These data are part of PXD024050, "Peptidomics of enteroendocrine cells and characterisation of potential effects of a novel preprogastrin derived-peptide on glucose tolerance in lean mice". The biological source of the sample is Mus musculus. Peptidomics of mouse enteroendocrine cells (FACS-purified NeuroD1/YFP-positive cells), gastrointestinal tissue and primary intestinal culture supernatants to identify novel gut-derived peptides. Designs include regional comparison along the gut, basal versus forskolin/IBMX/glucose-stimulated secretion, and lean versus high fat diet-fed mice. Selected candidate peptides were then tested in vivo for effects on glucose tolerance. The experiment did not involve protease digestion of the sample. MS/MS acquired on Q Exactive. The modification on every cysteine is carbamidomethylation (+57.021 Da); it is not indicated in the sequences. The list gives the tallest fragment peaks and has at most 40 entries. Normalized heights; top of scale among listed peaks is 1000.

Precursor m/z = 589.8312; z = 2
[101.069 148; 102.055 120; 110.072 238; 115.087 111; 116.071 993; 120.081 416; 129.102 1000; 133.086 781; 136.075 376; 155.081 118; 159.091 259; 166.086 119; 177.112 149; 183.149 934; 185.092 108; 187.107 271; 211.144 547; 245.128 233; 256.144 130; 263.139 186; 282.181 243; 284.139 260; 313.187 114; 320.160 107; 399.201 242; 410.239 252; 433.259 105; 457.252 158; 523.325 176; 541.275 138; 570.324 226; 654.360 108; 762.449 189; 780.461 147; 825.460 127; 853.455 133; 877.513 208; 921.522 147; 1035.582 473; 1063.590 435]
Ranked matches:
1. PLAQLKEPWP: near certain, 99%
PTMs: none
Intensity explained: 48%
Backbone bonds with an ion: 7 of 9
Species: Mus musculus
Observed mass: 1177.648 Da
Order taken from the database: P1-L2, K6-E7
Assignments: 102.06 immonium E, 116.07 y1, 159.09 immonium W, 183.15 a2, 211.14 b2, 282.18 b3, 284.14 y2-H2O, 313.19 internal LAQ, 320.16 y5-NH3^2, 399.20 y3, 410.24 b4, 523.33 b5, 541.28 internal KEPW, 762.45 b7-H2O, 780.46 b7, 877.51 b8, 1063.59 b9